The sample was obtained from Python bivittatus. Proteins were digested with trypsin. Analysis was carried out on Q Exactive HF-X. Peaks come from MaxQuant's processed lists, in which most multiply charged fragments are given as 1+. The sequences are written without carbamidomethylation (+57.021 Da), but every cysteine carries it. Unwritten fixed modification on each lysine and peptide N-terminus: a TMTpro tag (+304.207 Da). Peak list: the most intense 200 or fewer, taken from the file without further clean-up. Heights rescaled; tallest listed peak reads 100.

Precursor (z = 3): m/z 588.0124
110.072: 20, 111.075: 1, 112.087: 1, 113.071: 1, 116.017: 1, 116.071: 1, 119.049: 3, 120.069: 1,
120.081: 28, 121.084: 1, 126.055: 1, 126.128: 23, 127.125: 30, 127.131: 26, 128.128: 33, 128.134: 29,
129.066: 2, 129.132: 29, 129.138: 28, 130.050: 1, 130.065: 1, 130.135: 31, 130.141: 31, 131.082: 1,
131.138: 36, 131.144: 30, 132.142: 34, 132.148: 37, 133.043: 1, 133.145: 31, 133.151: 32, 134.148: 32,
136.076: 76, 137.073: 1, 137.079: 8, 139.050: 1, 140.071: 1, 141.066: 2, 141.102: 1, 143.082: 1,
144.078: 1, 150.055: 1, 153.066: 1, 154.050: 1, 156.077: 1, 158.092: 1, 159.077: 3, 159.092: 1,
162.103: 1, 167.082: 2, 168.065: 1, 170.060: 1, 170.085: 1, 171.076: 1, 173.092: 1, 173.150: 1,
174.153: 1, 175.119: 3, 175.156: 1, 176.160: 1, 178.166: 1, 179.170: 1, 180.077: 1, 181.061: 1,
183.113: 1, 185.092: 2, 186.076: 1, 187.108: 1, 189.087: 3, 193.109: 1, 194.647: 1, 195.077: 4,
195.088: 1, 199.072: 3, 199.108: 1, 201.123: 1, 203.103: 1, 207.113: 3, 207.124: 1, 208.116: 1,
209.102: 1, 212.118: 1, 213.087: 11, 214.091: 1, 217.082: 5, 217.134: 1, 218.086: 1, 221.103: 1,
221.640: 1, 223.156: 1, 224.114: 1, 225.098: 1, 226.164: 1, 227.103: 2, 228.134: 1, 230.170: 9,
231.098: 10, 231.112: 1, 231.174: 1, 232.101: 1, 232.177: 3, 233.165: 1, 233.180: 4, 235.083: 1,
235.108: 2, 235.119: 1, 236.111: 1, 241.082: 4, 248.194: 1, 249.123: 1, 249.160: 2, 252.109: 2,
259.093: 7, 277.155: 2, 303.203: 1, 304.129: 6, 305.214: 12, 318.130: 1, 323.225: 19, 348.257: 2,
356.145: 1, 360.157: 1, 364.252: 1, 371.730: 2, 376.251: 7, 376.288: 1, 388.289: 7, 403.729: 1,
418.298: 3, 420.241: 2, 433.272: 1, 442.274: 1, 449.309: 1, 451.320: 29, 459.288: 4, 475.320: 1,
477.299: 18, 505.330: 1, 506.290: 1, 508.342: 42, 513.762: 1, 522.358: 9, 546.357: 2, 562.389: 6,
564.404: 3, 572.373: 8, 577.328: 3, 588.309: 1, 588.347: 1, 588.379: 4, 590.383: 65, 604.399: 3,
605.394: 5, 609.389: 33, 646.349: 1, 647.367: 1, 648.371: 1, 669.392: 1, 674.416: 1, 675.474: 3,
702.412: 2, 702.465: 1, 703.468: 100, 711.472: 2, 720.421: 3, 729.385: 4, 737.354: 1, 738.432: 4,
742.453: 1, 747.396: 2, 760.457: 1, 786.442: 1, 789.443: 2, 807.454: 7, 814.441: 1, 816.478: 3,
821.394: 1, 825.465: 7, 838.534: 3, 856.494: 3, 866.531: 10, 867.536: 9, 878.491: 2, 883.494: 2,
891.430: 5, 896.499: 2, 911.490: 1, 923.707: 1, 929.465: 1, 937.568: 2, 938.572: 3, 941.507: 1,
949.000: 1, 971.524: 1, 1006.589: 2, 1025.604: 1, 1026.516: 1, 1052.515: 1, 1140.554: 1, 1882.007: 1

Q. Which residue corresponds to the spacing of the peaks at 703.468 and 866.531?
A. The residue matching the gap of 163.063 is tyrosine (Y), residue mass 163.063.

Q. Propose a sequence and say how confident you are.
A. ATILYASETGK
Conf.: very strong, 99%
Not ruled out: -

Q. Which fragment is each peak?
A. 703.468 is b4; 136.076 is imm Y; 590.383 is b3; 508.342 is y2; 132.148 is reporter ion; 131.138 is reporter ion; 132.142 is reporter ion; 128.128 is reporter ion; 609.389 is y3; 133.151 is reporter ion; 134.148 is reporter ion; 130.135 is reporter ion; 130.141 is reporter ion; 133.145 is reporter ion; 127.125 is reporter ion; 131.144 is reporter ion; 129.132 is reporter ion; 451.320 is y1; 128.134 is reporter ion; 129.138 is reporter ion; 127.131 is reporter ion; 126.128 is reporter ion; 477.299 is b2; 305.214 is whole tag; 213.087 is int(ET-H2O); 866.531 is b5; 231.098 is int(ET); 867.536 is b5 13C; 137.079 is imm Y 13C; 572.373 is b3-H2O; 825.465 is y5; 376.251 is b1; 807.454 is y5-H2O; 562.389 is a3; 217.082 is int(SE); 738.432 is y4; 459.288 is b2-H2O; 675.474 is a4; 720.421 is y4-H2O; 189.087 is int(SE-CO); 207.113 is int(YA-CO); 838.534 is a5; 159.077 is int(AS); 199.072 is int(SE-H2O); 235.108 is int(YA); 878.491 is y6-H2O; 896.499 is y6; 937.568 is b6; 277.155 is int(LY); 249.160 is int(LY-CO); 1006.589 is b7-H2O; 141.066 is int(AS-H2O); 348.257 is a1; 318.130 is int(SET); 131.082 is int(AS-CO); 449.309 is a2; 232.101 is int(ET) 13C; 218.086 is int(SE) 13C; 214.091 is int(ET-H2O) 13C; 226.164 is y1++; 208.116 is int(YA-CO) 13C; 236.111 is int(YA) 13C; 203.103 is int(ET-CO)